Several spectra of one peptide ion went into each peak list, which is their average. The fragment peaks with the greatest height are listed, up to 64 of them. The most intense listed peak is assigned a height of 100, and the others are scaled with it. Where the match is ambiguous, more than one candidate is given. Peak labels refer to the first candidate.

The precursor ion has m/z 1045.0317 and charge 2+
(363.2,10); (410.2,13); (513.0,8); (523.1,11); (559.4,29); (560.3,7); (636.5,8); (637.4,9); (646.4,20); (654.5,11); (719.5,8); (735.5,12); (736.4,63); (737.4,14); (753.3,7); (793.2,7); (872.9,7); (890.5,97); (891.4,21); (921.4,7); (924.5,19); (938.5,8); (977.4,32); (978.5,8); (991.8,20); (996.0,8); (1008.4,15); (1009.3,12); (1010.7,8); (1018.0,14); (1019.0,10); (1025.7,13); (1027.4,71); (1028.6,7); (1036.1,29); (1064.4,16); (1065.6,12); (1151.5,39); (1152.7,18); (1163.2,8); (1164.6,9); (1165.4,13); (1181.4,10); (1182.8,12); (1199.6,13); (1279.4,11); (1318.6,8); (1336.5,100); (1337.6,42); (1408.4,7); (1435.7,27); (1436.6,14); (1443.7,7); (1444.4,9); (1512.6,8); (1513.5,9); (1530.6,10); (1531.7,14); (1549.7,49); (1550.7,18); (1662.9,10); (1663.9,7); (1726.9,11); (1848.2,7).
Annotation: 1336.5 (y13), 890.5 (y8), 736.4 (b7-NH3), 1549.7 (y15), 1337.6 (y13+i), 1151.5 (y11), 977.4 (y9), 1036.1 (parent-H2O²⁺), 559.4 (y5), 1435.7 (y14), 891.4 (y8+i), 646.4 (y6), 924.5 (y18²⁺), 1550.7 (y15+i), 1152.7 (y11+i), 1064.4 (y10), 1008.4 (b10-NH3), 737.4 (b7-NH3+i), 1436.6 (y14+i), 1531.7 (y15-H2O), 1025.7 (b10), 1199.6 (b12), 410.2 (b4-NH3), 735.5 (b7-H2O), 1009.3 (b10-NH3+i), 1065.6 (y10+i), 1726.9 (b17), 523.1 (b5-NH3), 654.5 (b6), 1279.4 (y12), 363.2 (y3), 1530.6 (b15), 1662.9 (y16), 637.4 (b6-NH3), 636.5 (b6-H2O), 1318.6 (y13-H2O), 978.5 (y9+i), 1512.6 (b15-H2O), 938.5 (b9), 753.3 (b7), 1663.9 (y16+i), 921.4 (b9-NH3), 1443.7 (b14), 560.3 (y5+i)
Candidate sequences:
1. QINALNVGQSSSPFSPVSEK [99%]
Modifications: none
Share of listed intensity explained: 78%
Source protein: Nucleoporin nup40 (nup40, O13838)

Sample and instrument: Origin (species): Schizosaccharomyces pombe. Fragmentation was carried out by CID. Fragment masses are of low resolution, good to about 0.5 m/z.